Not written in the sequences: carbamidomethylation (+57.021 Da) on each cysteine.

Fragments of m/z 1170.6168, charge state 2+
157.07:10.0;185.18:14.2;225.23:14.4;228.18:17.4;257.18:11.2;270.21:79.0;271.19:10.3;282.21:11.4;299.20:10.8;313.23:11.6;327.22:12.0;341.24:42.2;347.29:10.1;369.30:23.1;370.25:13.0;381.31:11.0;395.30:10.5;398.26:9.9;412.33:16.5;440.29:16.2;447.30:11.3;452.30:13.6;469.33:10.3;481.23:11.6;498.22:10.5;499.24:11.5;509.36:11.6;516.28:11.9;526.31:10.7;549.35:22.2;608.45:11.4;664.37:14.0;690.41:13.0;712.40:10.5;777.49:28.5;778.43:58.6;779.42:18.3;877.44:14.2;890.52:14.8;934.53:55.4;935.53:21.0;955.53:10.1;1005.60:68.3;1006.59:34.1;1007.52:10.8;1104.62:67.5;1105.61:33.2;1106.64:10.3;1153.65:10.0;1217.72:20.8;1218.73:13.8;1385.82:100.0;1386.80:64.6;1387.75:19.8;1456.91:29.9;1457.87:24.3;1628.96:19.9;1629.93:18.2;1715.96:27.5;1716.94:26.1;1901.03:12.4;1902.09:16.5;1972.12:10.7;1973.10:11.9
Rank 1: GVLVAGQSGDAPAIVAGVNDSDLSK
Probability correct: 99%
Modifications: none | Molecular formula: C99H166N28O37 | Calculated mass: 2339.1969 Da | Precursor error: +9.5 ppm | Share of listed intensity explained: 76% | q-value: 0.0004 | From protein: Glyceraldehyde-3-phosphate dehydrogenase, putative (Tb09.211.1370, Q38E18) | Residues: 131-155 | Taxon: Trypanosoma brucei | Measured neutral mass: 2339.219 Da | Order not fixed by the main ion series: G1-V2, G6-Q7, G9-D10, P12-A13, S21-D22, L23-K25
Peak identities: 157.07 = b2, 270.21 = b3, 341.24 = a4, 347.29 = y3, 369.30 = b4, 412.33 = a5, 440.29 = b5, 469.33 = a6, 549.35 = y5, 608.45 = b7-NH3, 664.37 = y6, 712.40 = b8, 777.49 = y16-H2O++, 778.43 = y7, 779.42 = y7 13C, 877.44 = y8, 934.53 = y9, 935.53 = y9 13C, 955.53 = b11, 1005.60 = y10, 1006.59 = y10 13C, 1104.62 = y11, 1105.61 = y11 13C, 1217.72 = y12, 1385.82 = y14, 1386.80 = y14 13C, 1456.91 = y15, 1457.87 = y15 13C, 1628.96 = y17, 1629.93 = y17 13C, 1715.96 = y18, 1716.94 = y18 13C, 1901.03 = y20, 1902.09 = y20 13C, 1972.12 = y21, 1973.10 = y21 13C

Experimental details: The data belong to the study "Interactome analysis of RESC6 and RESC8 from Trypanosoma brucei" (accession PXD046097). This one is from Trypanosoma brucei. Sample conditions: strain: procyclic form 29-13; material: mitochondrial extract; extract: streptavidin pulldown of biotinylated proteins; genotype: parental (no TurboID). The proteins underwent trypsin digestion. The instrument in this experiment was Orbitrap Fusion Lumos; ions were fragmented by HCD. Fragment tolerance: 0.5 m/z.